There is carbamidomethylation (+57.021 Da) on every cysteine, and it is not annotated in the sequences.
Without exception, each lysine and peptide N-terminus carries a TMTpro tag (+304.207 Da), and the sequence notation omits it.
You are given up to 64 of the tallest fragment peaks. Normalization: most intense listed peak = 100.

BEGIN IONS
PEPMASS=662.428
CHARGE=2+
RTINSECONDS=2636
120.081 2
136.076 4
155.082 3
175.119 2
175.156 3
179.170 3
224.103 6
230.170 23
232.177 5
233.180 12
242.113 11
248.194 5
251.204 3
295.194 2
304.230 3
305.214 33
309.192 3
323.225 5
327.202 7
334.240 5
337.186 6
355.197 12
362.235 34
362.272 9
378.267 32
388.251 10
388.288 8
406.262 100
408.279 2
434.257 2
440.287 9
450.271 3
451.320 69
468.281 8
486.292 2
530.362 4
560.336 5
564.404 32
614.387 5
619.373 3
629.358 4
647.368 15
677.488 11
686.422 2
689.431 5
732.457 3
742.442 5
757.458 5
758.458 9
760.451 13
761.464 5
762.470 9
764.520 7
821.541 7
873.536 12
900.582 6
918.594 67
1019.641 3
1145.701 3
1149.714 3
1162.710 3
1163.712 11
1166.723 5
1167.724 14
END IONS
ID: TPGSLLK (prob. 99%)
Modified residues: only the fixed ones | Elemental formula: C48[13C]14H108N10[15N]4O16 | Calculated monoisotopic mass: 1322.8419 Da | Matched intensity: 64% | Order not shown by the fragments: none
Explained peaks: 406.262 [b1] | 451.320 [y1] | 918.594 [y6] | 305.214 [tag ion] | 564.404 [y2] | 378.267 [a1] | 647.368 [b4] | 760.451 [b5] | 355.197 [int PGSL] | 873.536 [b6] | 677.488 [y3] | 242.113 [int PGS] | 468.281 [int PGSLL] | 821.541 [y5] | 764.520 [y4] | 224.103 [int PGS-H2O] | 900.582 [y6-H2O] | 560.336 [b3] | 742.442 [b5-H2O] | 629.358 [b4-H2O] | 732.457 [a5] | 155.082 [int PG] | 619.373 [a4]

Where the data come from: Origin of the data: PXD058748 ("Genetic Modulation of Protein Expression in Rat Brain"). Taxon: Rattus norvegicus. Recorded for this sample: material: whole brain. Proteins were digested with trypsin. The measurements used Orbitrap Fusion as the mass spectrometer and HCD for fragmentation.